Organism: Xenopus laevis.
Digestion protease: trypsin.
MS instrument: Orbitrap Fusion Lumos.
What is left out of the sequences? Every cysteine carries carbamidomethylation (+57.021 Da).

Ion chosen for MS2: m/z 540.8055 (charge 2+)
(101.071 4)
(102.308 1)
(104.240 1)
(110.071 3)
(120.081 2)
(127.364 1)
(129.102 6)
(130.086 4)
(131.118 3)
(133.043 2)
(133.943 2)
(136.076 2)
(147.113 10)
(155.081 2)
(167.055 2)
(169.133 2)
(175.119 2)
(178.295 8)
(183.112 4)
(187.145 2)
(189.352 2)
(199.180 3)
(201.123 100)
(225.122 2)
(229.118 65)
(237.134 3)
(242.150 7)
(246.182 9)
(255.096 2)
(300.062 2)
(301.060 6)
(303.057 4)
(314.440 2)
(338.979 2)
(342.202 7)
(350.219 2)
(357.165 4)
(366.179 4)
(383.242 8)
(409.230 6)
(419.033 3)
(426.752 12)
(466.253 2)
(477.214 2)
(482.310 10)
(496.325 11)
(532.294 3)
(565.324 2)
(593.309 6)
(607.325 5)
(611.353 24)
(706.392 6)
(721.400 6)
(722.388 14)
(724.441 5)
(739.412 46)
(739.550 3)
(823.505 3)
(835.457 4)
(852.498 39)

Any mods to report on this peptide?
Negative.

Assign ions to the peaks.
ion	m/z
Imm-Q	101.071
Imm-H	110.071
y1-H2O	129.102
y1-NH3	130.086
y1	147.113
a2	201.123
b2	229.118
int(HV)	237.134
int(LQ)	242.150
y2	246.182
b3	342.202
int(LHV)	350.219
int(DLH)	366.179
y3	383.242
y7²⁺	426.752
y4	496.325
prec-NH3²⁺	532.294
y5	611.353
y6-H2O	721.400
y6-NH3	722.388
y6	739.412
y7	852.498

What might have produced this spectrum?
DLLQDLHVK, probability 0.99

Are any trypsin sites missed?
No missed sites.

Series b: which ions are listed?
b2 and b3.